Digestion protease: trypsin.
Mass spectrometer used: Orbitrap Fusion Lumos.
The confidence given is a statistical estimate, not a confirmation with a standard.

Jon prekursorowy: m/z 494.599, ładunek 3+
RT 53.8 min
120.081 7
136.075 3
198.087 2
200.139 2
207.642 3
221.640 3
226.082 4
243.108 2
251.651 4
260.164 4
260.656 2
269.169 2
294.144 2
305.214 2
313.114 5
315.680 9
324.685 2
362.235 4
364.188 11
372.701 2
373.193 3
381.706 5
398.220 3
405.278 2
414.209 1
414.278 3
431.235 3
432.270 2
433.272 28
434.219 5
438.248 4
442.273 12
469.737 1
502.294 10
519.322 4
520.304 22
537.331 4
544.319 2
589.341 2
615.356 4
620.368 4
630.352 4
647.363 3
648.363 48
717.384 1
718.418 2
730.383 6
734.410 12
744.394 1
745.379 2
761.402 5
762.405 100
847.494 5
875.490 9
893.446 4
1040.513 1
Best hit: (tmtpro)-HFYDALQGAR (90%)
Formula: C61[13C]7H101N17[15N]2O18 | Monoisotopic mass: 1480.7748 Da | Matched intensity: 14% | Bond coverage: 6 of 9 | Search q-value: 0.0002 | Precursor neutral mass: 1480.775 Da
Fragment annotation: 442.27 (b1), 120.08 (immonium F), 730.38 (y7), 434.22 (b4(2+)), 615.36 (y6), 893.45 (y8), 414.28 (a1), 431.24 (y4), 136.08 (immonium Y), 221.64 (b1(2+)), 544.32 (y5), 589.34 (b2), 305.21 (intact tag), 1040.51 (y9), 414.21 (y4-17), 469.74 (b5(2+))